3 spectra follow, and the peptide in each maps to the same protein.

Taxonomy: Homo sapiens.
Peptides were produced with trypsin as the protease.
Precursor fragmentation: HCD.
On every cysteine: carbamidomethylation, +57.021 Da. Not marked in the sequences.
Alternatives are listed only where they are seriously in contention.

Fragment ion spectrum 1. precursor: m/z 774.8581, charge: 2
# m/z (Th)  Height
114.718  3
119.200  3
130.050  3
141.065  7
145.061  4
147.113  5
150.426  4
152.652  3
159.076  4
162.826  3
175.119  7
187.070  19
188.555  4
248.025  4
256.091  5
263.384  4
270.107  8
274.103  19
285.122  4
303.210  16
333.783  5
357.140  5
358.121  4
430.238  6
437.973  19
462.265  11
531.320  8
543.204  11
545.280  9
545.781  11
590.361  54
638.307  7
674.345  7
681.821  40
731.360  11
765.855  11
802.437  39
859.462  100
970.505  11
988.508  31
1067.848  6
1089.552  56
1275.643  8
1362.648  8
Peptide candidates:
1. GESGETEGPDSSLRK [0.99]
Ions assigned: 859.462 -> y8, 1089.552 -> y10, 590.361 -> y5, 681.821 -> y13^2, 802.437 -> y7, 988.508 -> y9, 274.103 -> b3, 187.070 -> b2, 303.210 -> y2, 543.204 -> b6-18, 545.781 -> y10^2 M+1, 970.505 -> y9-18, 765.855 -> precursor-18^2, 545.280 -> y10^2, 1362.648 -> y13, 270.107 -> internal-GPD, 638.307 -> y12^2, 430.238 -> y8^2, 147.113 -> y1, 256.091 -> b3-18, 357.140 -> internal-GPDS, 159.076 -> a2, 145.061 -> internal-SG

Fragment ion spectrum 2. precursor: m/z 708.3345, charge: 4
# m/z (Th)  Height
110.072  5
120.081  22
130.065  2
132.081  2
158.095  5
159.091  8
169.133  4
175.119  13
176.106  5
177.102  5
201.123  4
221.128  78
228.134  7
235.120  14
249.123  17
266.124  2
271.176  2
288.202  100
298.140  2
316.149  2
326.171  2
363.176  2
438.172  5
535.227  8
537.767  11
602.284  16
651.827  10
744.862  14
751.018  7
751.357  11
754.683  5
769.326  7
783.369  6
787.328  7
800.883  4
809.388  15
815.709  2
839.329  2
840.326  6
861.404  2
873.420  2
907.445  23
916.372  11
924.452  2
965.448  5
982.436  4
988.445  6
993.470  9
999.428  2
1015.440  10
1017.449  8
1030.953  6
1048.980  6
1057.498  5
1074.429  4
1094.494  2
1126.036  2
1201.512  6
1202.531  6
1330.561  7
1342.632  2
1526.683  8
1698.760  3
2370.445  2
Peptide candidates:
1. TFFSPHQGDPVEWVEGNREGGTDLR [0.99]
Ions assigned: 288.202 -> y2, 221.128 -> a2, 907.445 -> y16^2, 120.081 -> imm F, 249.123 -> b2, 602.284 -> y11^2, 809.388 -> y14^2, 744.862 -> y13^2, 235.120 -> internal-PH, 175.119 -> y1, 751.357 -> y20^3 M+1, 537.767 -> y10^2, 651.827 -> y12^2, 993.470 -> y18^2, 535.227 -> internal-PHQGD, 159.091 -> imm W, 1017.449 -> b9, 751.018 -> y20^3, 783.369 -> y21^3, 1048.980 -> y19-17^2, 1057.498 -> y19^2, 438.172 -> internal-HQGD, 158.095 -> y1-17, 110.072 -> imm H, 271.176 -> y2-17, 363.176 -> internal-PHQ, 999.428 -> b9-18, 1126.036 -> y20^2, 266.124 -> internal-HQ, 861.404 -> y23^3, 326.171 -> internal-PVE

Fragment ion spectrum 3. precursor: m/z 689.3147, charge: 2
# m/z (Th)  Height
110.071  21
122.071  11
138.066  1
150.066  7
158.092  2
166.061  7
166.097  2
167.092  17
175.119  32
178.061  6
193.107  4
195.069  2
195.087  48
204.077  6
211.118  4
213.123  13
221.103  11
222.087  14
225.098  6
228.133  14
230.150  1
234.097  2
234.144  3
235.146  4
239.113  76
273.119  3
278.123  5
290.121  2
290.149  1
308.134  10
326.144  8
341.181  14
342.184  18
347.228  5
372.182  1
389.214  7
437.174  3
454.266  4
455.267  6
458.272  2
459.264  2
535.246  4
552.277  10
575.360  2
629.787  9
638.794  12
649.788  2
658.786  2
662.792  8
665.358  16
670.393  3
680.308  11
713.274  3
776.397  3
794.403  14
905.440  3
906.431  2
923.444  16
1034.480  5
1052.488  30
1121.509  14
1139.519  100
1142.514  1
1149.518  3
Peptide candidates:
1. THSEEELYVDR [0.99]
Ions assigned: 1139.519 -> y9, 239.113 -> b2, 175.119 -> y1, 1052.488 -> y8, 110.071 -> imm H, 923.444 -> y7, 665.358 -> y5, 1121.509 -> y9-18, 794.403 -> y6, 638.794 -> y10^2, 221.103 -> b2-18, 680.308 -> precursor-18^2, 552.277 -> y4, 308.134 -> b3-18, 629.787 -> y10-18^2, 326.144 -> b3, 389.214 -> y3, 225.098 -> internal-HS, 1034.480 -> y8-18, 211.118 -> a2, 535.246 -> y4-17, 273.119 -> y2-17, 905.440 -> y7-18, 713.274 -> b6, 776.397 -> y6-18, 437.174 -> b4-18, 158.092 -> y1-17, 290.149 -> y2

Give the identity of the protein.
Zinc finger protein 169 (ZNF169, Q14929).

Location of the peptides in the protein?
GESGETEGPDSSLRK (141-155), TFFSPHQGDPVEWVEGNREGGTDLR (163-187), THSEEELYVDR (507-517).

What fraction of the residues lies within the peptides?
8% (51 of 603 residues).